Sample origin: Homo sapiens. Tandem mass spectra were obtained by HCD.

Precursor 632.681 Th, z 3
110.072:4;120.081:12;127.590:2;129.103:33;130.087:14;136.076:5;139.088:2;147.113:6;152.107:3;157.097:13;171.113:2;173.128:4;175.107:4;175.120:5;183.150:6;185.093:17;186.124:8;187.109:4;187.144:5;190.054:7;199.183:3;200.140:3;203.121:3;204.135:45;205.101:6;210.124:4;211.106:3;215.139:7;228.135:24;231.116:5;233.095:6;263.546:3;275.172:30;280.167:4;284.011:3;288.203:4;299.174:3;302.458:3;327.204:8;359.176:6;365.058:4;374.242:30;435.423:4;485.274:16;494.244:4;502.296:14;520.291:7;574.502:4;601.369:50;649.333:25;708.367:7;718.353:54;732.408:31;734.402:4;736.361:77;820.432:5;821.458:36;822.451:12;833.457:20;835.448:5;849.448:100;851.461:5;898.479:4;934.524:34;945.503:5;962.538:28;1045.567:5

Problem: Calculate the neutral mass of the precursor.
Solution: The expression (m/z − 1.00728) × 3 evaluates to 1895.021 Da.

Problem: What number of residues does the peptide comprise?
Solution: 17 residues long.

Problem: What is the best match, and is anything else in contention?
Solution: RLYSESILTTMVQVAGK
Match probability: 0.99
Alternative assignments: none close

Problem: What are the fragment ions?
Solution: 147.11 (y1), 204.14 (y2), 275.17 (y3), 374.24 (y4), 502.30 (y5), 601.37 (y6), 732.41 (y7), 833.46 (y8), 520.29 (b4), 649.33 (b5), 736.36 (b6), 849.45 (b7), 962.54 (b8), 129.10 (y1-H2O), 130.09 (y1-NH3), 186.12 (y2-H2O), 187.11 (y2-NH3), 485.27 (y5-NH3), 718.35 (b6-H2O), 945.50 (b8-NH3), 1045.57 (b9-H2O), 708.37 (a6), 821.46 (a7), 171.11 (internal VA), 187.14 (internal LT-CO), 200.14 (internal VQ-CO), 203.12 (internal MV-CO), 205.10 (internal TM-CO), 215.14 (internal LT), 228.14 (internal VQ), 231.12 (internal MV), 233.10 (internal TM), 299.17 (internal QVA), 327.20 (internal VQV), 359.18 (internal MVQ), 136.08 (immonium Y)

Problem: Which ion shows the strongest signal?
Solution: m/z 849.448 represents b7, namely the first 7 residues (RLYSESI), charge 1+.

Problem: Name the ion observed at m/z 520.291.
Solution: What appears at m/z 520.291 is b4, namely the first 4 residues (RLYS), charge 1+.